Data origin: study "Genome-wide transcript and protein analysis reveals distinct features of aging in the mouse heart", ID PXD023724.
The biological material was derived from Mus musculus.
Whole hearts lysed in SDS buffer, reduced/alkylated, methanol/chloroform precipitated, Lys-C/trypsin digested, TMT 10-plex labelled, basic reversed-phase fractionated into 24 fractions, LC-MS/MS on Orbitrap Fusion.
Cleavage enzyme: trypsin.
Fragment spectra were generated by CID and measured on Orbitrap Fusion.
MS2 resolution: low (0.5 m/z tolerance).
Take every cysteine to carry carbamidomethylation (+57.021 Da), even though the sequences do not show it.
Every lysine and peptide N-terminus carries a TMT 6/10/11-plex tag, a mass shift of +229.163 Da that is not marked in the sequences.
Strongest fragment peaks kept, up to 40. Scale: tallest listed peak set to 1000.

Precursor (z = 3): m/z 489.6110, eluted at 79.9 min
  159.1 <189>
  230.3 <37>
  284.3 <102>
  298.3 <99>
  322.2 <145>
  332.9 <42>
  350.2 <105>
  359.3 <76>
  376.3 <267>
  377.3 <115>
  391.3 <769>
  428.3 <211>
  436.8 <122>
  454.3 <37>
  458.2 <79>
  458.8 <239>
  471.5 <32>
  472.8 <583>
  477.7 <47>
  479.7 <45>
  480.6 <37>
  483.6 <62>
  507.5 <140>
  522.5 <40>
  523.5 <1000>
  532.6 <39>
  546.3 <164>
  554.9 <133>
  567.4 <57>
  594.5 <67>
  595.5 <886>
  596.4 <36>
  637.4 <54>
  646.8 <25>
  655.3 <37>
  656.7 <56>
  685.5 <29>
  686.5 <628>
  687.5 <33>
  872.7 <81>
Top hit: EVHWYFK 99%
Calculated mass: 1465.8124 Da
Mass error: -0.8 ppm
Share of listed intensity explained: 73%
Backbone bonds with an ion: 5 of 6
Species: Mus musculus
Measured neutral mass: 1465.811 Da
Stretches of unproven order: V2-H3
Ion assignments:
159.1,imm W
298.3,b3++
359.3,b1+
376.3,y1+
391.3,b4++
436.8,y4++
472.8,b5++
523.5,y2+
546.3,b6++
554.9,y6++
595.5,b3+
596.4,b3+ M+1
686.5,y3+
687.5,y3+ M+1
872.7,y4+